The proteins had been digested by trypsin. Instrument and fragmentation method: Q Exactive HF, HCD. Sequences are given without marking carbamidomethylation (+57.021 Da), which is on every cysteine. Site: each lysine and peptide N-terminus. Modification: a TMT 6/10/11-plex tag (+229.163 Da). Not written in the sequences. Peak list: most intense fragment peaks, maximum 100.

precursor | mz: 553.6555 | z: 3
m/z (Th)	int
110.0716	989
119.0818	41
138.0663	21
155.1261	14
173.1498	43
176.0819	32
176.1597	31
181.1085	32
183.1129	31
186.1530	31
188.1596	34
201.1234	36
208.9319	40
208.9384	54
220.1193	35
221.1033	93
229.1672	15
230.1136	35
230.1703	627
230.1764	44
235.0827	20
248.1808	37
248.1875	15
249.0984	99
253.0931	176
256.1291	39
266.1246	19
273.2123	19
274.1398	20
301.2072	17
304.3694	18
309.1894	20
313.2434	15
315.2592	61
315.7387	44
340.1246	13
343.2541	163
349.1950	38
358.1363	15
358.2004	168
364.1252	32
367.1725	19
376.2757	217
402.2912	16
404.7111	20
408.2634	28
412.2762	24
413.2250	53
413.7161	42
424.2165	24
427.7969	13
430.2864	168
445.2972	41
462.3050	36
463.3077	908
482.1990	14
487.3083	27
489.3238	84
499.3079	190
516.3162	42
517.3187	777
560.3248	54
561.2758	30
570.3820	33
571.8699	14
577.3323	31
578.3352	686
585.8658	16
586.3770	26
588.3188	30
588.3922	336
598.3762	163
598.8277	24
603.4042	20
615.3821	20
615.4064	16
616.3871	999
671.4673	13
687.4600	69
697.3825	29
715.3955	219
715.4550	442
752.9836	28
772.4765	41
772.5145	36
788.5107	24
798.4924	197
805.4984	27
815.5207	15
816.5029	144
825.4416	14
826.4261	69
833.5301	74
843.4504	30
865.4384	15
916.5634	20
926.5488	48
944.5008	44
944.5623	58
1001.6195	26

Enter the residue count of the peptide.
The peptide has 11 residues.

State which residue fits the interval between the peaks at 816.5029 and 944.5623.
Delta = 128.0594; match: glutamine (Q) (residue mass 128.0586).

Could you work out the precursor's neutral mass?
Neutral mass = 3 × (m/z − 1.00728) = 1657.945 Da.

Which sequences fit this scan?
LSSVVTQHDSK
Confidence: 99%

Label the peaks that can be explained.
616.3871 b_4 | 110.0716 imm H | 463.3077 y_2 | 517.3187 b_3 | 578.3352 y_3 | 230.1703 cleaved tag | 715.4550 b_5 | 588.3922 a_4 | 715.3955 y_4 | 376.2757 y_1 | 798.4924 b_6-H2O | 499.3079 b_3-H2O | 253.0931 int HD | 358.2004 y_4(2+) | 430.2864 b_2 | 343.2541 b_1 | 598.3762 b_4-H2O | 816.5029 b_6 | 489.3238 a_3 | 826.4261 y_5-NH3 | 687.4600 a_5 | 315.2592 a_1 | 944.5623 b_7 | 560.3248 y_3-H2O | 413.2250 y_5-H2O(2+) | 926.5488 b_7-H2O | 944.5008 y_6 | 413.7161 y_5-NH3(2+) | 445.2972 y_2-H2O | 256.1291 int SSV-H2O | 349.1950 y_4-H2O(2+) | 201.1234 int VT | 230.1136 int TQ | 183.1129 int VT-H2O | 843.4504 y_5 | 697.3825 y_4-H2O | 412.2762 b_2-H2O | 598.8277 b_9(2+) | 788.5107 a_6 | 916.5634 a_7 | 274.1398 int SSV | 367.1725 int TQH | 266.1246 int QH | 402.2912 a_2 | 825.4416 y_5-H2O | 482.1990 int TQHD | 340.1246 int HDS

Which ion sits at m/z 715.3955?
m/z 715.3955 corresponds to y_4, i.e. the last 4 residues (HDSK), charge 1+.

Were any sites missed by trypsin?
Zero missed sites.

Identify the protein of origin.
Tyrosine--tRNA ligase, cytoplasmic (YARS1, P54577), residues 136 to 146.

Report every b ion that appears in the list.
b1, b2, b3, b4, b5, b6, b7 and b9.